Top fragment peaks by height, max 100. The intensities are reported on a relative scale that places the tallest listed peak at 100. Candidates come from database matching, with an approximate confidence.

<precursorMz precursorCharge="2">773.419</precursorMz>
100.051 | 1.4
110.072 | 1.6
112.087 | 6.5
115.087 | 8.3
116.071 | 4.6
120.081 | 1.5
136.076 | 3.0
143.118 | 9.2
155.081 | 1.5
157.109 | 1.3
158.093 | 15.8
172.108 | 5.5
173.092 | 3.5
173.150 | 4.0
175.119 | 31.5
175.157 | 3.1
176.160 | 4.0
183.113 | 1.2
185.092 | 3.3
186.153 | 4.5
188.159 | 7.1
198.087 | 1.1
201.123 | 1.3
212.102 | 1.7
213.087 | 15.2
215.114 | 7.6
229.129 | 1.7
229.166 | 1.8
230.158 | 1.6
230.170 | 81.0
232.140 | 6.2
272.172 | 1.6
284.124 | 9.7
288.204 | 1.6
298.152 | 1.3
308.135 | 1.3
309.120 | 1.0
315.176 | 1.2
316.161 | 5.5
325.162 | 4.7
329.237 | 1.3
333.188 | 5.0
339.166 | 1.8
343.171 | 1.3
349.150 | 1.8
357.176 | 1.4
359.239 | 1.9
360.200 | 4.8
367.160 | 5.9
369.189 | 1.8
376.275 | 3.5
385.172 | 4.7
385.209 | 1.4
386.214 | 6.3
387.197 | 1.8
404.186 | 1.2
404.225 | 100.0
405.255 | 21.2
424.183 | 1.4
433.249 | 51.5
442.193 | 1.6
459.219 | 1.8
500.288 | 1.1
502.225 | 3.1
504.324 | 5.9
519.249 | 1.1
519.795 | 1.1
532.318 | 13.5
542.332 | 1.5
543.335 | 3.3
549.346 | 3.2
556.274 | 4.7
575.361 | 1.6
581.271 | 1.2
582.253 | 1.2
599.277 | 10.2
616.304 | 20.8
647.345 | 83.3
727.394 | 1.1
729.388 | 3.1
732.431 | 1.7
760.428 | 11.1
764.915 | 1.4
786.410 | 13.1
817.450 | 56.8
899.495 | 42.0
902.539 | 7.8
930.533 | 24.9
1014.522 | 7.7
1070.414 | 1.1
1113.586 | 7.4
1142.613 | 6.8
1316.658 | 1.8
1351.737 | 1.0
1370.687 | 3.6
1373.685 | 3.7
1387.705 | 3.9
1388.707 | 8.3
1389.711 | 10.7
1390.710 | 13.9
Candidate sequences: not identified

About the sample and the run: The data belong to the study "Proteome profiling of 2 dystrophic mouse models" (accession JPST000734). The sample analysed here came from Mus musculus. Sample details: strain: C57BL/6 background; material: tibialis anterior muscle; health: mixed: healthy and Duchenne muscular dystrophy models; time: 16 weeks of age; multiplexed genotypes: wild type, mdx, mdx52 (3 mice each); fraction: IEF fraction 08. The enzyme used for digestion was trypsin. The measurements used Q Exactive as the mass spectrometer and HCD for fragmentation.